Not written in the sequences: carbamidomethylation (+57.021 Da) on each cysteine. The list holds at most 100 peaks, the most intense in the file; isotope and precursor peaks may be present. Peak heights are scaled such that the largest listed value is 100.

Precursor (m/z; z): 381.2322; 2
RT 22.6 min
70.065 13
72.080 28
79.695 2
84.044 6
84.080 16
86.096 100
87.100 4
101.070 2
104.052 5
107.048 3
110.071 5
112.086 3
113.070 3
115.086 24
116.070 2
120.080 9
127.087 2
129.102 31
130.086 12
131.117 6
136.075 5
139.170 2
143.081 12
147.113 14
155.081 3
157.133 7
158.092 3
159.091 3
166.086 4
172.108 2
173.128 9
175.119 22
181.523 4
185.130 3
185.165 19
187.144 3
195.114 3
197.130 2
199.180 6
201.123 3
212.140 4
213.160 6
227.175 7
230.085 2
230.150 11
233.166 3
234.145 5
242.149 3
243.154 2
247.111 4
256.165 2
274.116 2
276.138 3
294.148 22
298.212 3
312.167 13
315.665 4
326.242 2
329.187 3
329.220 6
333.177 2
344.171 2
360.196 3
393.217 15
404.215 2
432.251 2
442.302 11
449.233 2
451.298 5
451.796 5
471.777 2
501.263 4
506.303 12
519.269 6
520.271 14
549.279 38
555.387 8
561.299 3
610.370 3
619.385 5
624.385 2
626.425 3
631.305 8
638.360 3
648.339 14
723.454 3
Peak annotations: 72.080 imm. V; 84.080 imm. K-17; 86.096 imm. L/I; 87.100 imm. L/I isotope; 104.052 imm. M; 115.086 a2; 129.102 y1-18; 130.086 y1-17; 143.081 b2; 147.113 y1; 230.150 y2-64; 256.165 b3; 276.138 y2-18; 294.148 y2; 298.212 int(ALL); 326.242 int(LLV); 329.220 y3-64; 360.196 int(LVM[Oxidation]); 393.217 y3; 442.302 y4-64; 506.303 y4; 555.387 y5-64; 619.385 y5; 626.425 y6-64
Candidates:
* AALLVM[Oxidation]K - 99%
Modifications: oxidation on M6; Chemical formula: C34H64N8O9S; Theoretical neutral mass: 760.4517 Da; Error: -2.4 ppm; Share of listed intensity explained: 51%; Cleavages seen: 5 of 6; Source protein: Transport protein Sec24, putative (TGME49_277000, A0A125YZT1); Location: 439-445; Protein's organism: Toxoplasma gondii; Order taken from the database: none

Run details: Sample: Toxoplasma gondii ME49. Conditions of this sample: strain: ME49; extract: in-gel tryptic digest. Digestion of the proteins employed trypsin. Spectra from Orbitrap Eclipse.